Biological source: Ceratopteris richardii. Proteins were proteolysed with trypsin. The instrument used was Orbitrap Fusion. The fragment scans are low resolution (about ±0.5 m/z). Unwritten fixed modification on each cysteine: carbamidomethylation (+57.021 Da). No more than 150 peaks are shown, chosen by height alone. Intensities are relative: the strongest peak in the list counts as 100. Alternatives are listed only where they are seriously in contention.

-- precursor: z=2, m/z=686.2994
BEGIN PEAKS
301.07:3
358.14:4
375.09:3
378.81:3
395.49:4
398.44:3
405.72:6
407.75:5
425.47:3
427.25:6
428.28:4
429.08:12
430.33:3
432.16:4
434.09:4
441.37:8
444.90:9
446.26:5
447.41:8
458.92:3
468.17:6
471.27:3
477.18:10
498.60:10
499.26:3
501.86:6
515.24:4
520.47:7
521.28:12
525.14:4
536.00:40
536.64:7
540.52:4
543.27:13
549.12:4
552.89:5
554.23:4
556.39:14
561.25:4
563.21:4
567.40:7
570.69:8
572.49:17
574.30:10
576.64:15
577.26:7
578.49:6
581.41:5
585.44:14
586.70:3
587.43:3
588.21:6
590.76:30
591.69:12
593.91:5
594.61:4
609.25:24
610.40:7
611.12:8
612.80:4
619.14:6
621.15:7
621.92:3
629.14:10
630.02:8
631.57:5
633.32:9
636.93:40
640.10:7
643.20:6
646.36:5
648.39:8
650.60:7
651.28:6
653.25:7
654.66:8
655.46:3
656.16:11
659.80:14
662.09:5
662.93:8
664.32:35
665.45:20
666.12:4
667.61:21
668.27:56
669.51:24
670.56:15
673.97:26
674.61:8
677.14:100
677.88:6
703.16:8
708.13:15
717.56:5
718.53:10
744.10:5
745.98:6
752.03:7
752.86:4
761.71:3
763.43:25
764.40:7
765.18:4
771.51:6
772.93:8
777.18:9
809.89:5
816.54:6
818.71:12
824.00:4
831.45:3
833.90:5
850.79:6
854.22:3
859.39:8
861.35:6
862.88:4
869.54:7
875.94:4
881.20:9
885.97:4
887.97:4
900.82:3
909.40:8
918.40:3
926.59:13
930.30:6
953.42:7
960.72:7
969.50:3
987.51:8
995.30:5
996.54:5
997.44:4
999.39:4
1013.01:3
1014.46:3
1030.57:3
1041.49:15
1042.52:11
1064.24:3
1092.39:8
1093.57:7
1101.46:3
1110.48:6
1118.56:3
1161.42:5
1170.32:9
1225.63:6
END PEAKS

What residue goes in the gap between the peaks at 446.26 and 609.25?
With a residue mass of 163.06, tyrosine (Y) matches the gap of 162.99.

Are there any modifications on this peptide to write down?
No, there is none to report.

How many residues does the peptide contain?
12 residues in total.

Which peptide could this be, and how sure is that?
DSQDYVSDSIDK - very high

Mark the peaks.
y5 = 577.26 | y6 = 664.32 | y7 = 763.43 | y8 = 926.59 | y9 = 1041.49 | y9^2 = 521.28 | y10^2 = 585.44 | b4 = 446.26 | b5 = 609.25 | b10 = 1110.48 | y6-H2O = 646.36 | y8-NH3 = 909.40 | b4-NH3 = 429.08 | parent-H2O^2 = 677.14 | b5+i = 610.40 | y6+i = 665.45 | y7+i = 764.40 | y9+i = 1042.52

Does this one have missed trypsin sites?
It has none.

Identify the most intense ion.
Ion: parent-H2O^2. m/z: 677.14. Corresponds to the whole peptide after loss of water.

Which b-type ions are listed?
b4, b5 and b10.